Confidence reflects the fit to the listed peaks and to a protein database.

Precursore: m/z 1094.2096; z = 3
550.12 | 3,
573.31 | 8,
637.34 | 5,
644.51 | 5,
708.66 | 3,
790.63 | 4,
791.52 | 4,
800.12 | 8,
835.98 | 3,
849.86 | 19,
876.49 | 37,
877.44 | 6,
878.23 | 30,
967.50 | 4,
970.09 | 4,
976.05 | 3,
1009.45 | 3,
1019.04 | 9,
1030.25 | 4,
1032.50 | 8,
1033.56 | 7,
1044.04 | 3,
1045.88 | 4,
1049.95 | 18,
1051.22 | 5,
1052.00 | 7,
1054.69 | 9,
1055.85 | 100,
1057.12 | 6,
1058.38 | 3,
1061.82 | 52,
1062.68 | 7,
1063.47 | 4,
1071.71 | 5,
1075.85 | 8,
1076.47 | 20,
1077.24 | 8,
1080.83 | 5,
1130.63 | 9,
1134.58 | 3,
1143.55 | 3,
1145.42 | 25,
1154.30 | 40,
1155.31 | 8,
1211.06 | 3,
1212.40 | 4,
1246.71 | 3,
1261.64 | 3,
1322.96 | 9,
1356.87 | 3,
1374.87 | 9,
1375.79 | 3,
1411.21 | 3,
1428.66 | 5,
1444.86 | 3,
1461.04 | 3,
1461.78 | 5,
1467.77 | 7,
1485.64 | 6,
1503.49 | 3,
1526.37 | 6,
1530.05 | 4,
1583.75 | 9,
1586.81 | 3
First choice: (+229.16)-LTEAPSC(+57.02)SVSISHVGPIADSS(+79.97)PAASSSK(+229.16)
Match confidence: strong
Other possibilities: (+229.16)-LTEAPSC(+57.02)SVSISHVGPIADS(+79.97)SPAASSSK(+229.16) (very weak)
PTMs: a TMT 6/10/11-plex tag on the N-terminus, carbamidomethylation on C7, phosphorylation on S21 and a TMT 6/10/11-plex tag on K28
Precursor error: -0.9 ppm
Explained intensity: 45%
Bond coverage: 10 of 27
From protein: PHD finger protein 24 (Phf24, Q80TL4)
Organism: Mus musculus
Order not shown by the fragments: L1-E3, P5-S10, H13-V14, P16-D19, S20-S21, P22-A24, S25-K28
Fragment assignments (first sequence): y4+ (637.34), y7+ (876.49), y9+ (1130.63), y14+ (1583.75), b3+ (573.31), b4+ (644.51), b10+ (1261.64), b11+ (1374.87), b12+ (1461.78), b14++ (849.86), b15++ (878.23), b19++ (1076.47), b24++ (1322.96), y9-H3PO4+ (1032.50), y13-H3PO4+ (1428.66), b21-H3PO4++ (1154.30), prec-H3PO4+++ (1061.82), y7+ M+1 (877.44), b11+ M+1 (1375.79)

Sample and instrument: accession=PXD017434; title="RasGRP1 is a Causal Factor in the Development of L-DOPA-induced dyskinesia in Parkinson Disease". Derived from Mus musculus. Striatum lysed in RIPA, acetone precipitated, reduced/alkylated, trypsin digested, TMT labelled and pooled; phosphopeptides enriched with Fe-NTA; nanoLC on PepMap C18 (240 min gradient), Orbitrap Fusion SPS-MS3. Proteins were cut into peptides with trypsin. Spectra were acquired by CID fragmentation; the instrument was Orbitrap Fusion. Fragment m/z values are accurate only to about 0.5.